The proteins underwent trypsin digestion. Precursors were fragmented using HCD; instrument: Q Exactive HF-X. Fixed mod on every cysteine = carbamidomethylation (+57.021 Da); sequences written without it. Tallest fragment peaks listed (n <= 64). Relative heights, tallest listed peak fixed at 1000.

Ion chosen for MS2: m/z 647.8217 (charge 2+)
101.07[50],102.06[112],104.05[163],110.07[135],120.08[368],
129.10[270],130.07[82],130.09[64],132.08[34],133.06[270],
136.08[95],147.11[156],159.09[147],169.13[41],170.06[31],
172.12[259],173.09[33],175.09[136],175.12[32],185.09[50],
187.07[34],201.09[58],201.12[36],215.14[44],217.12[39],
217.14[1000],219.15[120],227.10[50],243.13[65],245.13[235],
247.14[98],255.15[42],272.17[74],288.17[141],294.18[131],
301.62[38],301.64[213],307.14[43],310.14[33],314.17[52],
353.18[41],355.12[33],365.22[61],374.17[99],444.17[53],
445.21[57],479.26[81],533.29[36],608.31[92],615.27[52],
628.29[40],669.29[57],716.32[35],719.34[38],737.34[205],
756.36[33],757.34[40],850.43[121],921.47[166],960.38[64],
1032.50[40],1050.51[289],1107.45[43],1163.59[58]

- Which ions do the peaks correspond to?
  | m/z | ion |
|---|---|
| 147.11 | y1+ +K |
| 294.18 | y2+ +F |
| 365.22 | y3+ +A |
| 479.26 | y4+ +N |
| 608.31 | y5+ +E |
| 737.34 | y6+ +E |
| 850.43 | y7+ +I |
| 921.47 | y8+ +A |
| 1050.51 | y9+ +E |
| 1163.59 | y10+ +I |
| 245.13 | b2+ +MI |
| 374.17 | b3+ +E |
| 445.21 | b4+ +A |
| 129.10 | y1-H2O+ |
| 130.09 | y1-NH3+ |
| 719.34 | y6-H2O+ |
| 1032.50 | y9-H2O+ |
| 217.14 | a2+ |
| 173.09 | internal EA-CO |
| 201.09 | internal EA |
| 215.14 | internal IE-CO |
| 243.13 | internal IE |
| 314.17 | internal IEA |
| 444.17 | internal EENA |
| 102.06 | imm. E |
| 104.05 | imm. M |
| 120.08 | imm. F |

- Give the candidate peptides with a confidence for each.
  MIEAIEENAFK [99%]

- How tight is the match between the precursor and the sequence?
  Referenced to the computed m/z of 647.8210, the error is +1.0 ppm.

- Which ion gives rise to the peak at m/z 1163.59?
  mz=1163.59; ion=y10+; description=the last 10 residues (IEAIEENAFK), charge 1+

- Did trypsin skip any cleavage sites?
  There are none.

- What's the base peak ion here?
  m/z 217.14 is identified as a2+, representing the first 2 residues (MI), charge 1+, minus CO.